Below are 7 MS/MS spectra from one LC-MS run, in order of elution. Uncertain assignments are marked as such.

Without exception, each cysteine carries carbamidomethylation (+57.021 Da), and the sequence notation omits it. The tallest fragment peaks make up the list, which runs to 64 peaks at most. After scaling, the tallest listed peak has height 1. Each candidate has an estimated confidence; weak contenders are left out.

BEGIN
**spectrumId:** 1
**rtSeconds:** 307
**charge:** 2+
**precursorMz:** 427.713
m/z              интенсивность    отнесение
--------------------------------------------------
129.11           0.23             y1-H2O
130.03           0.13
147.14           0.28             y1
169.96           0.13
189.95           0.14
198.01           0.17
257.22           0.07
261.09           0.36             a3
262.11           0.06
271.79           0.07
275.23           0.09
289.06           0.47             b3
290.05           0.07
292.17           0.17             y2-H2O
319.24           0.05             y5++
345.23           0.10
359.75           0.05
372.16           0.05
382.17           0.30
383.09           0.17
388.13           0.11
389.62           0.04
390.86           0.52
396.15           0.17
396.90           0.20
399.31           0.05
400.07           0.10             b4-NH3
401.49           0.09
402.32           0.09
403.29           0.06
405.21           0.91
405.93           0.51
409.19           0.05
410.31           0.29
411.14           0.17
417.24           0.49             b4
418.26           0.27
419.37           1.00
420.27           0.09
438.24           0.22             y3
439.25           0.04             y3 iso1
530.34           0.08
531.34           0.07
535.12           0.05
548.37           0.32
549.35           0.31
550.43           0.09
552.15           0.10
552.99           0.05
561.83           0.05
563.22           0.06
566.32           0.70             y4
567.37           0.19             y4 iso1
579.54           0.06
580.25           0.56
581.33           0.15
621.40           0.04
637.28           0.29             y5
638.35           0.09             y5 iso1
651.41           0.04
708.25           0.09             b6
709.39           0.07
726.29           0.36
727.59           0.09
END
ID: CGAQKYK - 0.65 / other - 0.35

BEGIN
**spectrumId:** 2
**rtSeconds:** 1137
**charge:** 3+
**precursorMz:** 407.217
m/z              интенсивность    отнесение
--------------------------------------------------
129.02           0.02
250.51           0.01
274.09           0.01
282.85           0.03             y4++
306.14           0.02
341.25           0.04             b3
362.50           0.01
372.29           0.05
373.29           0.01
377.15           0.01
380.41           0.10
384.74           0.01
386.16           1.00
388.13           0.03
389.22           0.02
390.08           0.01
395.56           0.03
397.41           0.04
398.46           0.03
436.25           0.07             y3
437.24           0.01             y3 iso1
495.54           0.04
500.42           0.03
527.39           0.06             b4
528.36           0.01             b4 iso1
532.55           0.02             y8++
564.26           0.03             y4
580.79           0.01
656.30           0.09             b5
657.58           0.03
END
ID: RAIWEKNM(ox)R - 0.90
Explained intensity: 19%
Bonds covered: 5 of 8
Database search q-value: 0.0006

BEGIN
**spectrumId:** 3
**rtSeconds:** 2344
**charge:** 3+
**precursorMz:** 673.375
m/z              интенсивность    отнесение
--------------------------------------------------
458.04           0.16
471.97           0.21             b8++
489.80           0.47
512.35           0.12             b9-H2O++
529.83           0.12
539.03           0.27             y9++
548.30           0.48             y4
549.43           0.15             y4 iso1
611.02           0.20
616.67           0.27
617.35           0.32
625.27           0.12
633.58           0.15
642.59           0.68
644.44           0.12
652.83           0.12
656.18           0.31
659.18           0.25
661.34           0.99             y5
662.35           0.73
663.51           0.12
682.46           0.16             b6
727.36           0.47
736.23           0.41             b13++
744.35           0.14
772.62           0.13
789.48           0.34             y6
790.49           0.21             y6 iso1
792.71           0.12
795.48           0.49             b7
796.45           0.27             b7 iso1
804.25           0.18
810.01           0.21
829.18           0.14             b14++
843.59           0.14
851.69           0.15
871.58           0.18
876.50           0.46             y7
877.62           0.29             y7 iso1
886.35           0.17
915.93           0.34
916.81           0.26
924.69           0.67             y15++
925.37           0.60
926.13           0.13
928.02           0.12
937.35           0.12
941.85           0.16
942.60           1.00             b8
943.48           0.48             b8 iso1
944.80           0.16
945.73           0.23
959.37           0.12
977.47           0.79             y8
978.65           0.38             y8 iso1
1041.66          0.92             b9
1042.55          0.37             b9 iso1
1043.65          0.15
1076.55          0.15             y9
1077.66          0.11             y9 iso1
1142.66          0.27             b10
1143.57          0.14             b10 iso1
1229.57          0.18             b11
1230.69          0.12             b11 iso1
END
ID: AVPREELFVTSKLWNTK - 0.99
Explained intensity: 56%
Bonds covered: 10 of 16
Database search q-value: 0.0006

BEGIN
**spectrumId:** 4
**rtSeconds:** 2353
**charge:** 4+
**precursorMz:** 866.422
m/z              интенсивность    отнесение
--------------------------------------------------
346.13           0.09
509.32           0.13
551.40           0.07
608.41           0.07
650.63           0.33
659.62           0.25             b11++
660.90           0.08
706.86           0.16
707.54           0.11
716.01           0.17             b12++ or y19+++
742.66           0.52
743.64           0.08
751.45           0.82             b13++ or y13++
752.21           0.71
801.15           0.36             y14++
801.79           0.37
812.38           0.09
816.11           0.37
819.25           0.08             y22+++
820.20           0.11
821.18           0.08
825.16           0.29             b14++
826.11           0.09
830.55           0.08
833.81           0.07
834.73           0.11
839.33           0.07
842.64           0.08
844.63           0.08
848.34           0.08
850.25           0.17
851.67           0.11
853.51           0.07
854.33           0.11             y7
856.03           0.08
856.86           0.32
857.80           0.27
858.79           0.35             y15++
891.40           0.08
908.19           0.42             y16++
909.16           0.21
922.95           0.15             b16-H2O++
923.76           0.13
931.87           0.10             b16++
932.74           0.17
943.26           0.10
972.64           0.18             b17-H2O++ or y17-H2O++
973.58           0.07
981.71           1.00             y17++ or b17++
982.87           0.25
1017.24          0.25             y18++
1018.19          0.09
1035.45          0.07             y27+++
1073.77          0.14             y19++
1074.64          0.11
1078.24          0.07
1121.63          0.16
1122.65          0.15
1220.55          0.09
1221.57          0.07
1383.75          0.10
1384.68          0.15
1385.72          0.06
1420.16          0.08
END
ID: ETEYDVRDHGDLAFVDVPNDSSFQIVKNPR - 0.90
Explained intensity: 40%
Bonds covered: 8 of 29
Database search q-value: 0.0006

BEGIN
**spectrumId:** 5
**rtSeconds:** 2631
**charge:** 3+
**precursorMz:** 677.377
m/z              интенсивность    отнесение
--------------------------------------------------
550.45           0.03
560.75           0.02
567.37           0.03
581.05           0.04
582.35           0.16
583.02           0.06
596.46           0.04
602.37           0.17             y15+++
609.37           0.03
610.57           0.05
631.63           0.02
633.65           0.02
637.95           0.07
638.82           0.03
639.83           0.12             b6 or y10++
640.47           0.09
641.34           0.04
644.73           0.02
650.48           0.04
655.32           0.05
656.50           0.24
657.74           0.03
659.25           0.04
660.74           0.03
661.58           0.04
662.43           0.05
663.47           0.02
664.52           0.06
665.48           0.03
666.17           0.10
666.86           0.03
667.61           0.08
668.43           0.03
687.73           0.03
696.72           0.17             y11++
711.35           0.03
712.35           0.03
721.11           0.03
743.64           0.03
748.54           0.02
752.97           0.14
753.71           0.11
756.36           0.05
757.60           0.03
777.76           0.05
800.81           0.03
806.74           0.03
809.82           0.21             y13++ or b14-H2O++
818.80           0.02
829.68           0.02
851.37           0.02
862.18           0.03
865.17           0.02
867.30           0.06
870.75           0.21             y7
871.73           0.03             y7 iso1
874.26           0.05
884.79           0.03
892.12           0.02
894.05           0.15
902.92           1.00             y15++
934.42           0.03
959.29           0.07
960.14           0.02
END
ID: LLGELLLDRHNFTIM(ox)TK - 0.85 / LLGELILDRHNFTIM(ox)TK - 0.10
Mass alone cannot separate the I and L versions.
Explained intensity: 41%
Bonds covered: 3 of 16

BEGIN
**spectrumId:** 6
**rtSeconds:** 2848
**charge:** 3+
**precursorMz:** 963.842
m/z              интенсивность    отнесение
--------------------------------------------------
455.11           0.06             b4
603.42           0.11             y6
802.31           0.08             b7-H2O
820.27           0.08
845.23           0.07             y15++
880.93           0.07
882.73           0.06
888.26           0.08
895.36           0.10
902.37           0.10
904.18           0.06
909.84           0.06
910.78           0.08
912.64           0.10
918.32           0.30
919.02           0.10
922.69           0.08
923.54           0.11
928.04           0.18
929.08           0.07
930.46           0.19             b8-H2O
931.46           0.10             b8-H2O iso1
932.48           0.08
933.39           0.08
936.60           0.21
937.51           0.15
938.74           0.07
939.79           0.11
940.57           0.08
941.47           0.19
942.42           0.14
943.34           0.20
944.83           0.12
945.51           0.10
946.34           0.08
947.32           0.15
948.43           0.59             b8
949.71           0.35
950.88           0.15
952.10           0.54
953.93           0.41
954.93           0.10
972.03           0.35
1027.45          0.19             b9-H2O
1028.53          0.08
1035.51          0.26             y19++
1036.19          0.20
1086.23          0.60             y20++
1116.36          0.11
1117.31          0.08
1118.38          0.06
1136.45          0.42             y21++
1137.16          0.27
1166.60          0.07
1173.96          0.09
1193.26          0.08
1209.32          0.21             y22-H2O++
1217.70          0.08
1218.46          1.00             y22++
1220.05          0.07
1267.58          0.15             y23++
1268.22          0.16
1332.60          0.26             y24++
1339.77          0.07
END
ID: ILEVYTTQPGVQFYTGNFLDGTLKGK - 0.90
Explained intensity: 39%
Bonds covered: 9 of 25
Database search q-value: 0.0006

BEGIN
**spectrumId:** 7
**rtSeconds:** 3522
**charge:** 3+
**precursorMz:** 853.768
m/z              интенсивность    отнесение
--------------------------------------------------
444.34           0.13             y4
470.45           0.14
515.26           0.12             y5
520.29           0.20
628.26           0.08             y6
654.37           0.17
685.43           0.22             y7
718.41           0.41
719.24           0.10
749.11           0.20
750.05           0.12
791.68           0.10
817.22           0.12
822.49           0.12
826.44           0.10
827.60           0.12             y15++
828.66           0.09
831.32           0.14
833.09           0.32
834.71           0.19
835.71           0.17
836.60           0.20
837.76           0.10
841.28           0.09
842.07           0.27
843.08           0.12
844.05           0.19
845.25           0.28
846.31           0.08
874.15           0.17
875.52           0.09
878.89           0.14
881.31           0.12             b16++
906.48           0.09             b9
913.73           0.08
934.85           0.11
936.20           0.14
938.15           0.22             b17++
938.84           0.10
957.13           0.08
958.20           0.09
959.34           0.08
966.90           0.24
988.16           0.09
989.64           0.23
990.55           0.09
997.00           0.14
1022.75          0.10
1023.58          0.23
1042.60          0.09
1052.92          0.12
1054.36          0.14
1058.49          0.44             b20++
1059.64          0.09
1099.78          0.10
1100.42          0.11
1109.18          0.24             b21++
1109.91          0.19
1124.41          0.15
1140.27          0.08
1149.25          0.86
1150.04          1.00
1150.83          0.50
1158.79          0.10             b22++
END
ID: ASLDSM(ox)LGDLEQELQDLGIATVPK - 0.90
Explained intensity: 16%
Bonds covered: 8 of 23
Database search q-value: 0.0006

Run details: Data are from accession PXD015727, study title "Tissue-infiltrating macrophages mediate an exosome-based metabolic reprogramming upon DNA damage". Biological source: Mus musculus. Serum-free BMDM media (24 h) concentrated with Amicon filters, 10% SDS-PAGE, lane cut into 16 slices, in-gel trypsin digestion; nLC-ESI-MS/MS on LTQ-Orbitrap XL with Easy nLC, C18 Reprosil column, water-acetonitrile gradient. Experimental condition: run type: fraction series; material: bone marrow-derived macrophage conditioned medium; medium: serum-free medium; time: 24 hours culture; extract: SDS-PAGE gel slices, in-gel trypsin digest. The peptides result from digestion with trypsin. Fragments were measured at unit resolution, so match them within 0.5 m/z.